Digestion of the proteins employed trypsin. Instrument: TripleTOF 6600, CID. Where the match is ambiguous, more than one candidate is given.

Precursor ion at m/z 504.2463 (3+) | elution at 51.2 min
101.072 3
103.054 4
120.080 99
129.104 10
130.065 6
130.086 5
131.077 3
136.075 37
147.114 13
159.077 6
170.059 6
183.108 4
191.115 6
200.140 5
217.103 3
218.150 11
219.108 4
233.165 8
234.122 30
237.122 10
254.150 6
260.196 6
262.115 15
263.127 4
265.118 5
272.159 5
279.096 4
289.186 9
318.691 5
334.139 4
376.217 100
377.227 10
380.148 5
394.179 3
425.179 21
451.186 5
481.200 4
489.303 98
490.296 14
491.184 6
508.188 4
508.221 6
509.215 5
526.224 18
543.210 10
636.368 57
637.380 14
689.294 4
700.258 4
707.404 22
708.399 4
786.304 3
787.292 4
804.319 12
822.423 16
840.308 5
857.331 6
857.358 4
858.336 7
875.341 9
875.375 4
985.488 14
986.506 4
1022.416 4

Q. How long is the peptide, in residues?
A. Number of residues: 13.

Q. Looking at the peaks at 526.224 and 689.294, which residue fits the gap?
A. Gap of 163.070 observed, consistent with residue mass 163.063 for tyrosine (Y).

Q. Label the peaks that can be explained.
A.
120.080,imm(F)
130.086,y1-NH3
136.075,imm(Y)
147.114,y1
159.077,SA internal
200.140,y2-H2O
218.150,y2
234.122,a2
237.122,YT-CO internal
262.115,b2
265.118,YT internal
272.159,y3-NH3
279.096,YD internal
289.186,y3
318.691,y6^2
334.139,DAF internal
376.217,y4
425.179,b3
489.303,y5
508.221,b4-H2O
526.224,b4
543.210,YTYD internal
636.368,y6
689.294,b5
707.404,y7
786.304,b6-H2O
787.292,b6-NH3
804.319,b6
822.423,y8
857.358,b7-H2O
858.336,b7-NH3
875.341,b7
985.488,y9
1022.416,b8

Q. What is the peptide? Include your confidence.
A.
#1 NFYTYDAFISAAK, firm